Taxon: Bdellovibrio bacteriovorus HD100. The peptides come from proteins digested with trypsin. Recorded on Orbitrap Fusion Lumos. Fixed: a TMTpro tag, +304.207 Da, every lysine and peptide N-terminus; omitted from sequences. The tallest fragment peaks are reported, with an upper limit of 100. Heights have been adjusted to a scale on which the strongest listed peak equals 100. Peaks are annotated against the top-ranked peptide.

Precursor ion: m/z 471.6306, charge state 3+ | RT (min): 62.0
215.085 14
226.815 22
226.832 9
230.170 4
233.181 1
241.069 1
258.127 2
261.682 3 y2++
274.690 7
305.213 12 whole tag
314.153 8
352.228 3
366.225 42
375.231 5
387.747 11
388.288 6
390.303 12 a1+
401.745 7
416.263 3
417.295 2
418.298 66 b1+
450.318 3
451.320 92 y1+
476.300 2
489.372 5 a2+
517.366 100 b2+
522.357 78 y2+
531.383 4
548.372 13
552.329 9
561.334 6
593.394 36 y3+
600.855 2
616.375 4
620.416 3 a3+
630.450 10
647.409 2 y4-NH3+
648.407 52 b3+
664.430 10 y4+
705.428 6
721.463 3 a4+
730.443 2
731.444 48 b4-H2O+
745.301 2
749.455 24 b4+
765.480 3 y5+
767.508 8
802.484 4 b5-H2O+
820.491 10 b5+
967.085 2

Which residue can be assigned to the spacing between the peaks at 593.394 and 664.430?
The gap equals 71.036 and corresponds to alanine (A), which has a residue mass of 71.037.

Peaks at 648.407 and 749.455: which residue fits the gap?
Here the gap is 101.048, a match for threonine (T) with its residue mass of 101.048.

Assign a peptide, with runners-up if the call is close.
IVMTAAAK (prob. 99%)

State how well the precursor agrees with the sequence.
Calculated m/z 471.6312 implies an error of -1.3 ppm.

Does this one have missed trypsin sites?
No, none.

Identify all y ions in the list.
y1, y2, y3, y4 and y5.

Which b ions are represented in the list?
b1, b2, b3, b4 and b5.